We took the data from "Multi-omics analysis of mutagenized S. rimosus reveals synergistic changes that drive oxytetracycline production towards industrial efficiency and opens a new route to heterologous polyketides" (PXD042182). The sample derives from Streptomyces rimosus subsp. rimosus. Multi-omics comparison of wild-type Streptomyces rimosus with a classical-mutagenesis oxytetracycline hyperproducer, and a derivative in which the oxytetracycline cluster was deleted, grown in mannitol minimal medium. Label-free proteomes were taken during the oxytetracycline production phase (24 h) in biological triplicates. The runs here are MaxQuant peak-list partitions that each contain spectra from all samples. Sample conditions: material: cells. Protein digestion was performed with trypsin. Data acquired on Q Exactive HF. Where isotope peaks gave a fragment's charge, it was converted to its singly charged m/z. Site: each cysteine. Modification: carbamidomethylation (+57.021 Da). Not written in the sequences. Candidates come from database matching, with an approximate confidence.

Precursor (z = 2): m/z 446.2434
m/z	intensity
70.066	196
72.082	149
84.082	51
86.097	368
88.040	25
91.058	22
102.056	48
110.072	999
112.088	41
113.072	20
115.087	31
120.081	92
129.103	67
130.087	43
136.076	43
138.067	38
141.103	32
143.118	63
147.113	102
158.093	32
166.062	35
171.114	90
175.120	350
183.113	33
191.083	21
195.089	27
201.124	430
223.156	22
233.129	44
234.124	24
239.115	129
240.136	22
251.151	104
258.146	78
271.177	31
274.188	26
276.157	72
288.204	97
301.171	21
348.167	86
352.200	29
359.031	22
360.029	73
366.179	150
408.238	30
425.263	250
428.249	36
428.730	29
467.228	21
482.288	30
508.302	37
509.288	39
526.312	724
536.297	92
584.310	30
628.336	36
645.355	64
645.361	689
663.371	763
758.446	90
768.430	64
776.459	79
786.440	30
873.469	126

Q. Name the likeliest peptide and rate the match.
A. DLHTHLR, near certain, 99%

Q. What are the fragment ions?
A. 86.097 -> immonium L/I, 88.040 -> a1, 110.072 -> immonium H, 112.088 -> immonium R-NH3, 158.093 -> y1-NH3, 175.120 -> y1, 201.124 -> a2, 223.156 -> LH-CO internal, 239.115 -> HT internal, 251.151 -> LH internal, 271.177 -> y2-NH3, 288.204 -> y2, 348.167 -> b3-H2O, 352.200 -> LHT internal, 366.179 -> b3, 408.238 -> y3-NH3, 425.263 -> y3, 467.228 -> b4, 508.302 -> y4-H2O, 509.288 -> y4-NH3, 526.312 -> y4, 645.361 -> y5-H2O, 663.371 -> y5, 758.446 -> y6-H2O, 776.459 -> y6

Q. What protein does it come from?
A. Dihydroorotase (pyrC, A0ABY3ZA97), residues 55 to 61.

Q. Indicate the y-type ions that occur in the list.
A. y1, y2, y3, y4, y5 and y6.

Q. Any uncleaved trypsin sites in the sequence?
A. Count: 0.